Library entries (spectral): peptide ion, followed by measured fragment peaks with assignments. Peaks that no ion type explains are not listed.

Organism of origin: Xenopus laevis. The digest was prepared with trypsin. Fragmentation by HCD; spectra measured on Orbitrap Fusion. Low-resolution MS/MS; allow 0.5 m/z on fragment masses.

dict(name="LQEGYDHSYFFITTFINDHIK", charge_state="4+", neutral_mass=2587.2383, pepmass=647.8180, m_z=np.array([199.04, 242.17, 397.26, 626.31, 627.29, 739.30, 740.18, 886.39, 887.45, 987.43, 988.47, 1088.51]), intensity=np.array([4469, 4406, 2805, 9999, 2963, 5117, 2570, 5429, 3884, 4159, 3159, 2933]), ann=["y3 2+", "b2 or y2-H2O", "y3", "y5", "y5 isotope", "y6", "y6 isotope", "y7", "y7 isotope", "y8", "y8 isotope", "y9"])
Conf.: 99%

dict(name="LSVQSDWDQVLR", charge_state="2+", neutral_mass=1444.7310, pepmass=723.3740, m_z=np.array([175.07, 201.09, 300.10, 565.23, 714.54, 816.26, 931.47, 1018.40, 1019.33, 1146.52]), intensity=np.array([9278, 6388, 8716, 5260, 5667, 8757, 6882, 9999, 6656, 8217]), ann=["y1", "b2", "b3", "y9-H2O 2+ or y9-NH3 2+", "p-H2O 2+", "y6 or b7", "y7", "y8", "y8 isotope", "y9"])
Conf.: 99%

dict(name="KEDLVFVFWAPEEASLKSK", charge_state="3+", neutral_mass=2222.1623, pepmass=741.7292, m_z=np.array([129.13, 159.01, 356.17, 494.90, 530.42, 585.26, 618.00, 633.34, 732.30, 762.37, 831.38, 978.50, 988.45, 989.47, 1059.41]), intensity=np.array([5622, 8561, 1406, 5851, 1690, 3065, 2193, 1609, 2950, 1667, 5268, 5268, 9999, 5175, 2864]), ann=["y1-H2O", "imm(W)", "b3-NH3", "y9 2+", "y10 2+", "b5", "y16 3+ or b10 2+", "y6", "b6", "y7", "b7 or b14 2+", "b8", "y9", "y9 isotope", "y10"])
Conf.: 99%

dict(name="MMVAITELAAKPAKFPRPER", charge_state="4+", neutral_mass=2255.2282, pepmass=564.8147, m_z=np.array([157.07, 235.06, 263.01, 344.09, 494.64, 537.40, 549.33, 571.07, 609.00, 649.05, 665.48, 684.51, 796.51, 805.62, 856.14, 912.62, 948.12]), intensity=np.array([2226, 7055, 4414, 1529, 2878, 2274, 7265, 5170, 3811, 5605, 5576, 9999, 1291, 5004, 9970, 2373, 1898]), ann=["y1-H2O", "a2", "b2", "b3-H2O", "y13 3+", "y14 3+", "y9 2+", "y15 3+", "y16 3+", "y11 2+", "y18 3+", "y12 2+", "y14-H2O 2+", "y14 2+", "y15 2+", "y16 2+", "y17 2+"])
Conf.: 99%